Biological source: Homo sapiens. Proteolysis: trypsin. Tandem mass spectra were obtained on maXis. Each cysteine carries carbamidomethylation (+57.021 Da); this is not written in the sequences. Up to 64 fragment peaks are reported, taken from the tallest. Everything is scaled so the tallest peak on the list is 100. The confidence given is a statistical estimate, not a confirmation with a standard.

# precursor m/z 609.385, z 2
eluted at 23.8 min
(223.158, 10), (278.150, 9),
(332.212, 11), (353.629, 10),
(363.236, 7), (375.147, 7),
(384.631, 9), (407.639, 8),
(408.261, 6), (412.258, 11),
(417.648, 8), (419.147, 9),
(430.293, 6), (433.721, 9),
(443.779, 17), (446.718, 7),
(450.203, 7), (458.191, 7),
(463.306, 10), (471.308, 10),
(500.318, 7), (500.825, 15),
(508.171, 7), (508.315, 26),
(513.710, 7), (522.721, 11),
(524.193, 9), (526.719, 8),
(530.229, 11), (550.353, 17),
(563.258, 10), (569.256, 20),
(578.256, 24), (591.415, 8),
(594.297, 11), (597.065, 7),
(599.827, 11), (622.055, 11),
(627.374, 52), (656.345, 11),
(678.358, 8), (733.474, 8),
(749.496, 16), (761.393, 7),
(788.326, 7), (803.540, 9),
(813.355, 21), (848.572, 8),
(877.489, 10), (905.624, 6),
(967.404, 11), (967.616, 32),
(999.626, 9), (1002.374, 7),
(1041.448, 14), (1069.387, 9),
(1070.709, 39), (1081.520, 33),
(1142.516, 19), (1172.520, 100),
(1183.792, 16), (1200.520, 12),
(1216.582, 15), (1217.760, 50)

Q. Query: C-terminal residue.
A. Threonine [T].

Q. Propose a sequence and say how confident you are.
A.
* HIVLKPPTIVT [fairly confident, 95%]

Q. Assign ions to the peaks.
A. a2+ = 223.158, y3+ = 332.212, b8++ = 443.779, b4+ = 463.306, b9++ = 500.318, y6+ = 627.374, y9+ = 967.616, b9+ = 999.626, precursor+ = 1217.760

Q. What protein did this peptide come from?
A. Collagen alpha-3(VI) chain (COL6A3, P12111), residues 426 to 436.